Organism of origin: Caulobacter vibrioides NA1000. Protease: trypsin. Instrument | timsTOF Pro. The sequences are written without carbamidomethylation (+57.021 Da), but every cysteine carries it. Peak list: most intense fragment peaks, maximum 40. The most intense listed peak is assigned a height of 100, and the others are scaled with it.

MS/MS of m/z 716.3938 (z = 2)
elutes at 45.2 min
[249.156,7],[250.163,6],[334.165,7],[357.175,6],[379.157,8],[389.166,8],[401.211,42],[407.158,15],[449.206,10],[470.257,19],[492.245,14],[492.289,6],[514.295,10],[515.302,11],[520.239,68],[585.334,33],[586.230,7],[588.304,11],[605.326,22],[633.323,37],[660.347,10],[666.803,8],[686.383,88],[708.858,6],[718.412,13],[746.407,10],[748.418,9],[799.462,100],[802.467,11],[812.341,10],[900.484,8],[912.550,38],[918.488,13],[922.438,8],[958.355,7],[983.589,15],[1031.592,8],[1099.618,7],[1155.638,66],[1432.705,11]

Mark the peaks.
- 401.211: y(3)
- 514.295: y(4)
- 585.334: y(5)
- 686.383: y(6)
- 799.462: y(7)
- 912.550: y(8)
- 983.589: y(9)
- 492.289: y(9)^2
- 1155.638: y(11)
- 449.206: b(4)
- 520.239: b(5)
- 633.323: b(6)
- 746.407: b(7)
- 918.488: b(9)
- 1031.592: b(10)
- 900.484: b(9)-H2O
- 249.156: a(2)
- 492.245: a(5)
- 605.326: a(6)
- 718.412: a(7)
- 357.175: int GDAI
- 407.158: int YGDA

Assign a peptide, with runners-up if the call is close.
  LYGDAILTALPER, 0.99

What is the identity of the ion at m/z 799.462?
m/z 799.462 represents y(7), namely the last 7 residues (LTALPER), charge 1+.

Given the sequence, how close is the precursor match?
A theoretical m/z of 716.3957 puts the error at -2.7 ppm.

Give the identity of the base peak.
Peak m/z 799.462 -> y(7): the last 7 residues (LTALPER), charge 1+.

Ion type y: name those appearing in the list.
y3, y4, y5, y6, y7, y8, y9 and y11.